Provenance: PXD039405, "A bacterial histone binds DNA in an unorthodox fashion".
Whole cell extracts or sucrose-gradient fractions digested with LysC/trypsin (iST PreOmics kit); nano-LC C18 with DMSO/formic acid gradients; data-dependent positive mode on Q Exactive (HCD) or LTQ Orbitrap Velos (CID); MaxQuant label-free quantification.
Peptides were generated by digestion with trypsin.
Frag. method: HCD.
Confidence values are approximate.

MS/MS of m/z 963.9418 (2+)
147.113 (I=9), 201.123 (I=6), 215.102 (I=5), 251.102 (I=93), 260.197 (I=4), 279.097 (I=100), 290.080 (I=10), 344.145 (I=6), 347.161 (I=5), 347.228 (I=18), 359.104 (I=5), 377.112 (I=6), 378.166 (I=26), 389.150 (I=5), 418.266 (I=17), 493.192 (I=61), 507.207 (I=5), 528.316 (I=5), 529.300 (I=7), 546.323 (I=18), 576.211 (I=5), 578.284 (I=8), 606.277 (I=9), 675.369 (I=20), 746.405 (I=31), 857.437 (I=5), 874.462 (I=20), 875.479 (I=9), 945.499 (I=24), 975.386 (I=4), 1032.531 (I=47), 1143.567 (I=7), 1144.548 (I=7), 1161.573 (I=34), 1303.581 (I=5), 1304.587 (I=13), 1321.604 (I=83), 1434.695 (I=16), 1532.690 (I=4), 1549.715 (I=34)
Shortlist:
* DYVDIC[Carbamidomethyl]ESAQAEQASLK (prob. 99%)
Modifications: carbamidomethylation on C6 | Formula: C80H127N21O32S | Monoisotopic mass: 1925.8677 Da | Precursor mass error: +0.7 ppm | Share of listed intensity explained: 95% | Cleavages seen: 15 of 16 | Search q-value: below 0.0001 | Protein: Uncharacterized protein (Bd2423, Q6MKH0) | Position in protein: 52-68 | Residues whose order the peaks leave open: D1-Y2
Labelled peaks:
b2	279.097
a2	251.102
y12	1321.604
b4	493.192
y10	1032.531
y14	1549.715
y11	1161.573
y7	746.405
b3	378.166
y9	945.499
y6	675.369
y8	874.462
y5	546.323
y3	347.228
y4	418.266
y13	1434.695
y12-NH3	1304.587
int C[Carbamidomethyl]E	290.080
b5	606.277
y1	147.113
a5	578.284
y11-NH3	1144.548
y5-NH3	529.300
y11-H2O	1143.567
int SL	201.123
int C[Carbamidomethyl]ES	377.112
int VD	215.102
y8-NH3	857.437
int DIC[Carbamidomethyl]	389.150
y5-H2O	528.316
int C[Carbamidomethyl]ES-H2O	359.104
y2	260.197
y14-NH3	1532.690